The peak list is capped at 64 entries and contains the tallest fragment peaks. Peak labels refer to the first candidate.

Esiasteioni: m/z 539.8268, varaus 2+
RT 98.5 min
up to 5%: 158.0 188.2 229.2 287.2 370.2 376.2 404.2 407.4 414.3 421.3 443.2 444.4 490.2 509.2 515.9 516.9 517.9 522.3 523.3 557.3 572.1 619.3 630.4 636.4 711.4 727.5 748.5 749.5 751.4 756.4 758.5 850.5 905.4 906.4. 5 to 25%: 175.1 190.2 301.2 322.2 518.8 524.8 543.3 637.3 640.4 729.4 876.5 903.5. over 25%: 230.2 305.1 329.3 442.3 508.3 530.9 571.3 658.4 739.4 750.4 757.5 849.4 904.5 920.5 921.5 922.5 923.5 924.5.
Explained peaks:
mz,ion
158.0,y_1-NH3
175.1,y_1
301.2,a_1
305.1,y_2-NH3
322.2,y_2
329.3,b_1
404.2,y_3-NH3
414.3,a_2
421.3,y_3
442.3,b_2
443.2,b_2+i
490.2,y_4-H2O
508.3,y_4
509.2,y_4+i
530.9,p-H2O^2
543.3,a_3
571.3,b_3
619.3,y_5-H2O
630.4,a_4
637.3,y_5
640.4,b_4-H2O
658.4,b_4
729.4,a_5
739.4,b_5-H2O
750.4,y_6
751.4,y_6+i
757.5,b_5
758.5,b_5+i
876.5,a_6
904.5,b_6
905.4,b_6+i
Top hit: (tmt)-VLESVFR
Assignment confidence: 99%
Elemental formula: C47[13C]4H84N11[15N]O13
Intensity explained: 68%
Bond coverage: 6 of 6
From protein: Polycomb group RING finger protein 6 (PCGF6, Q9BYE7)
Location: 240-246
Observed mass: 1077.639 Da

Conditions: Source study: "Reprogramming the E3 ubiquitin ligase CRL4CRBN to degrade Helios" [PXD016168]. The sample analysed here came from Homo sapiens. Sample conditions: run type: fraction series; strain: Jurkat; material: cells; health: T-cell acute lymphoblastic leukemia cell line; time: 4 hours; tmt channels: vehicle (DMSO) x3, ALV1 1 µM, ALV2 1 µM; fraction: 6. Digestion: trypsin. MS/MS on Orbitrap Fusion Lumos, fragmentation by CID. Fragments were measured at unit resolution, so match them within 0.5 m/z.